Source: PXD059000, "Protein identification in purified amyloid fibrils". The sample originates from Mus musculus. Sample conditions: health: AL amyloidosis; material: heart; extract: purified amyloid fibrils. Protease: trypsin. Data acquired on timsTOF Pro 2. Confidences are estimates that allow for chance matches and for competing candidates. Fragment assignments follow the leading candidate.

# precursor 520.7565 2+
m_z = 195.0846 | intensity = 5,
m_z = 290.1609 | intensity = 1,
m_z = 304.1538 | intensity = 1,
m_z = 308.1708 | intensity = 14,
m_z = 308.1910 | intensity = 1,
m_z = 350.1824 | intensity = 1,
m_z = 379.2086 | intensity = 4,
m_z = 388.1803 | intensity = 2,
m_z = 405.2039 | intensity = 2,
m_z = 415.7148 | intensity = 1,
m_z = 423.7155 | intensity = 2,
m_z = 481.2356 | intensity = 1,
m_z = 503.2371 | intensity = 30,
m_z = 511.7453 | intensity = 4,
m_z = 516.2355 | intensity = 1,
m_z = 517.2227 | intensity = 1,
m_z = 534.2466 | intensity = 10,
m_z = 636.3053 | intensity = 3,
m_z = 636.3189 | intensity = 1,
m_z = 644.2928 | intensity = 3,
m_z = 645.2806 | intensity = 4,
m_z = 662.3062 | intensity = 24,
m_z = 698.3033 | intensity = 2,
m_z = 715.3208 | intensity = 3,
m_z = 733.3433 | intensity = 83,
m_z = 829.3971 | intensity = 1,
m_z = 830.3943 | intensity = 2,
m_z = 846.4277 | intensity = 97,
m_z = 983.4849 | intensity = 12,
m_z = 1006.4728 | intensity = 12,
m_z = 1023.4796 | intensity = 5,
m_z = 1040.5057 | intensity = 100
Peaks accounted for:
195.0846 b2
290.1609 b3-H2O
304.1538 y2
308.1708 b3
379.2086 b4
388.1803 y3-NH3
405.2039 y3
423.7155 y7++
511.7453 parent-H2O++
516.2355 y4-H2O
517.2227 y4-NH3
534.2466 y4
636.3053 b6
644.2928 y5-H2O
645.2806 y5-NH3
662.3062 y5
715.3208 y6-H2O
733.3433 y6
829.3971 y7-NH3
846.4277 y7
983.4849 y8
1040.5057 parent
Rank 1: GHLAQETER
Match probability: 99%
Mods: none
Chemical formula: C42H69N15O16
Calculated monoisotopic mass: 1039.5047 Da
Mass error: -6.0 ppm
Backbone bonds with an ion: 7 of 8
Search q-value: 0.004
Protein match: Apolipoprotein A-IV (Apoa4, P06728)
Protein's organism: Mus musculus
Specificity: one end was not made by the enzyme
Stretches of unproven order: E8-R9